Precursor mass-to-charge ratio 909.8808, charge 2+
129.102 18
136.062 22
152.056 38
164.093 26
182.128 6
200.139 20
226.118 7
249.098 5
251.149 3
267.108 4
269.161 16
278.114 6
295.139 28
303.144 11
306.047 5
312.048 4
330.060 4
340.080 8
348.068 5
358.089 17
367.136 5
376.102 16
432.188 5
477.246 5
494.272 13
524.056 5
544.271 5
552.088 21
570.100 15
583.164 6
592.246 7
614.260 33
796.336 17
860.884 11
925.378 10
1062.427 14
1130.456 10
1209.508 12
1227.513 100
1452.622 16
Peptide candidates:
* AKS[Phospho]PQPPVEEEDEHF (prob. 0.90)
Modified residues: phosphorylation on S3; Elemental formula: C76H112N19O31P; Error: -2.1 ppm; Backbone bonds with an ion: 6 of 14; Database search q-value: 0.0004; Peptide ends: one end was not made by the enzyme; Order taken from the database: A1-K2, P4-Q5, P7-D12, H14-F15
Peak assignments: b2-H2O (182.128), b2 (200.139), int(PQ) (226.118), int(EH-H2O) (249.098), int(EH) (267.108), b3-H3PO4 (269.161), y2 (303.144), b3 (367.136), y3 (432.188), b5-H3PO4 (494.272), b5 (592.246), y10²⁺ (614.260), prec-H3PO4²⁺ (860.884), y9 (1130.456), y10-H2O (1209.508), y10 (1227.513), y12 (1452.622)

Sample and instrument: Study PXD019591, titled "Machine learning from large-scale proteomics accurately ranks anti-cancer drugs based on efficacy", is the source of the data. The sample is from Homo sapiens. The peptides come from proteins digested with trypsin. Instrument used: Q Exactive Plus.